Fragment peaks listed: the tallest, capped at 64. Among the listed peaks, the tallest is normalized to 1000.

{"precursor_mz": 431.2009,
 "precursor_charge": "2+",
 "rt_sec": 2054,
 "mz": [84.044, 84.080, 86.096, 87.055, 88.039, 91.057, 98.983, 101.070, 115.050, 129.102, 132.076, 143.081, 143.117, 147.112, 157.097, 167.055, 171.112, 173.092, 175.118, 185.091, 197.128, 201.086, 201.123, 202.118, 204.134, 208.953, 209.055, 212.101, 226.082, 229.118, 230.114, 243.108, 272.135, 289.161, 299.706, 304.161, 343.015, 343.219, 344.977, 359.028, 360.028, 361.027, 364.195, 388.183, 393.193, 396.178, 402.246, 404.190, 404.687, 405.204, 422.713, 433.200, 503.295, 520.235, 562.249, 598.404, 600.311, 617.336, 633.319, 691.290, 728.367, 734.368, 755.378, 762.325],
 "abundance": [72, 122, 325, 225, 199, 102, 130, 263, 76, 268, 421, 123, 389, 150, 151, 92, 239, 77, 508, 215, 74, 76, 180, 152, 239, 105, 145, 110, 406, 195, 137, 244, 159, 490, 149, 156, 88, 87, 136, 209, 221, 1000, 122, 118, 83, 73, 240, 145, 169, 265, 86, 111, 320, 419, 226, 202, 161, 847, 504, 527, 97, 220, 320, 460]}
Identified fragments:
y5 691.290
y1 175.118
y6 762.325
a2 143.117
b2 171.112
y4 562.249
y2 304.161
y3 433.200
Imm-E-H2O 84.044
Putative peptide: VAEEEER (0.85) / VEAEEER (0.10)
Another sequence also explains some of the peaks.
Modifications: none
Formula: C34H56N10O16
Precursor mass error: -0.4 ppm
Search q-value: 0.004
Neutral mass: 860.387 Da
Order not fixed by the main ion series: none

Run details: Experimental condition: organism: Saccharomyces cerevisiae. The proteins had been digested by trypsin. Fragmentation type: HCD.